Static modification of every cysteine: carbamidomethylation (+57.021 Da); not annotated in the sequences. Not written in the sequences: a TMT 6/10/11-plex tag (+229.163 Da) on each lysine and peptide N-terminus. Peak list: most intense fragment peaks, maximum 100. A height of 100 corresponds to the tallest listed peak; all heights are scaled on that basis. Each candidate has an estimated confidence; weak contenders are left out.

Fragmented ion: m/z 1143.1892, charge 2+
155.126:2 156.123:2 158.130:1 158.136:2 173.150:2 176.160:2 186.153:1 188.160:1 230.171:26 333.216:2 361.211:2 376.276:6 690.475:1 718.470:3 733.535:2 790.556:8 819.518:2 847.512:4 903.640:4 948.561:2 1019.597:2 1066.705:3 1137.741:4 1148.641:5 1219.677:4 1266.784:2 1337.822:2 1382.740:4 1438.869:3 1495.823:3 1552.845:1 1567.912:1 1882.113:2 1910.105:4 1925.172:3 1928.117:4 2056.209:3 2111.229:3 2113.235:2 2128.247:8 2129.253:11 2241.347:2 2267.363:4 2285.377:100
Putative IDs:
1. MKETAEAYLGKK (prob. 0.99)
Modifications: only the fixed ones
Theoretical neutral mass: 2284.3636 Da
Precursor error: +0.1 ppm
Share of listed intensity explained: 80%
Backbone bonds with an ion: 11 of 11
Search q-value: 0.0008
Protein's organism: Homo sapiens
Peak labels: 376.276 y1+ +K, 733.535 y2+ +K, 790.556 y3+ +G, 903.640 y4+ +L, 1066.705 y5+ +Y, 1137.741 y6+ +A, 1266.784 y7+ +E, 1337.822 y8+ +A, 1438.869 y9+ +T, 1567.912 y10+ +E, 1925.172 y11+ +K, 361.211 b1+ +M, 718.470 b2+ +K, 847.512 b3+ +E, 948.561 b4+ +T, 1019.597 b5+ +A, 1148.641 b6+ +E, 1219.677 b7+ +A, 1382.740 b8+ +Y, 1495.823 b9+ +L, 1552.845 b10+ +G, 1910.105 b11+ +K, 333.216 a1+, 690.475 a2+, 819.518 a3+, 1882.113 a11+, 2285.377 prec+, 230.171 whole tag

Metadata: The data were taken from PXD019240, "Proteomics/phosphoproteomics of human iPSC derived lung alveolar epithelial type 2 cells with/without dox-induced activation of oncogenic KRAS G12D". Material from Homo sapiens was analysed. Conditions of this sample: strain: iPSC line with NKX2-1 GFP and SFTPC tdTomato reporters; material: iPSC-derived alveolar epithelial type 2 cells; genotype: doxycycline-inducible KRAS G12D in AAVS1; extract: whole proteome; tmt mix: doxycycline vs vehicle. Enzymatic digestion was performed using trypsin. Note that the instrument was Q Exactive HF-X. Charge deconvolution was applied to those fragments whose charge was readable.